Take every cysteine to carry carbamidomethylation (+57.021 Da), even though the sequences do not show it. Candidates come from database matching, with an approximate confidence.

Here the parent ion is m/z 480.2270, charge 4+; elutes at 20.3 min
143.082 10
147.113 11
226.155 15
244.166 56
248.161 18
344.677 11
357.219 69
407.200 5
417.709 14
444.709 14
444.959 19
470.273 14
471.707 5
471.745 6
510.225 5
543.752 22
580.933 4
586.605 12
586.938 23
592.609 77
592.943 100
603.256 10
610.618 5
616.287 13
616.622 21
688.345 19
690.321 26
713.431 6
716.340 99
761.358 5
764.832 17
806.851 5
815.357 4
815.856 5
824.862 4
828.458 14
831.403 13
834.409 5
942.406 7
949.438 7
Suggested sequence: AAPRAYSDHDDRWETK - probable
Mods: none; Mass error: +1.2 ppm; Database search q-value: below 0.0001; Protein match: Coiled-coil domain-containing protein 9 (CCDC9, Q9Y3X0); Protein positions: 356-371; Species: Homo sapiens; Observed mass: 1916.879 Da
Peak assignments: 143.082: b(2); 147.113: y(1); 248.161: y(2); 417.709: y(6)(2+); 444.709: y(14)(4+); 444.959: y(14)(4+)+i; 543.752: y(8)(2+); 592.609: y(14)(3+); 592.943: y(14)(3+)+i; 616.287: y(15)(3+); 616.622: y(15)(3+)+i; 690.321: int(PRAYSD); 834.409: y(6); 949.438: y(7)
Likely co-fragmented peptide: MDERALPK, charge 2, m/z 480.25; its peaks: 244.166: y(2); 603.256: b(5); 713.431: y(6); 716.340: b(6); 828.458: y(7)

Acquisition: The study covers Homo sapiens and Mus musculus. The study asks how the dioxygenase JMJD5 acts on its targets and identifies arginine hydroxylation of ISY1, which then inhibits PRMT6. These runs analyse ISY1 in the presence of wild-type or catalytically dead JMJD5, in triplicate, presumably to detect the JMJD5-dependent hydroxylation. The sample: genotype: JMJD5 catalytically dead mutant. Proteolysis: trypsin. Setup: Orbitrap Fusion Lumos, HCD.